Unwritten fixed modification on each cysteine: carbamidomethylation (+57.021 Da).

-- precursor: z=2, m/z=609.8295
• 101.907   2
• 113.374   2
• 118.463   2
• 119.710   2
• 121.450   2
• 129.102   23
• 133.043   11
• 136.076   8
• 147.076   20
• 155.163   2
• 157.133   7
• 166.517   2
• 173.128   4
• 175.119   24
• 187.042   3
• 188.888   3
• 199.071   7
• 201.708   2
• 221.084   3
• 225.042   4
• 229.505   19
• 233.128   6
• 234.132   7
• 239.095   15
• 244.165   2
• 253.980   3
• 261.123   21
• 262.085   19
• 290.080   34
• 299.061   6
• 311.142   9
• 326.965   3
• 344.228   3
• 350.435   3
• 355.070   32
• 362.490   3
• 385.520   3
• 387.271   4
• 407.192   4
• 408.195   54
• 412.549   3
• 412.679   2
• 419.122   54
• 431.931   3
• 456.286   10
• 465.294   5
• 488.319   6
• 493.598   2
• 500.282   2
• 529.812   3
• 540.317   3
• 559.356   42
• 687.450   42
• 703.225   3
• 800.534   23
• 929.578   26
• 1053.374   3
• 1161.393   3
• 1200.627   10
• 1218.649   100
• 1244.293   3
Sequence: CEEIKATVIR
Certainty: 0.99
Not ruled out: none found
Modified residues: only the fixed ones; Calculated monoisotopic mass: 1217.6438 Da; Mass error: +0.5 ppm; Explained intensity: 55%; Bond coverage: 8 of 9; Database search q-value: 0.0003; Observed mass: 1217.644 Da; Order taken from the database: V8-I9
Interpreted peaks:
  133.04 a1
  175.12 y1
  262.09 a2
  290.08 b2
  344.23 y6(2+)
  387.27 y3
  419.12 b3
  456.29 y8-H2O(2+)
  465.29 y8(2+)
  488.32 y4
  529.81 y9(2+)
  559.36 y5
  687.45 y6
  800.53 y7
  929.58 y8
  1218.65 precursor

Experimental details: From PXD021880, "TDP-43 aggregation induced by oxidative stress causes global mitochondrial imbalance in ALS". Sample: Mus musculus. The digesting enzyme was trypsin. Mass spectrometer: Q Exactive HF. These are deconvoluted peaks, so an ion of higher charge, the precursor included, can appear at its 1+ m/z.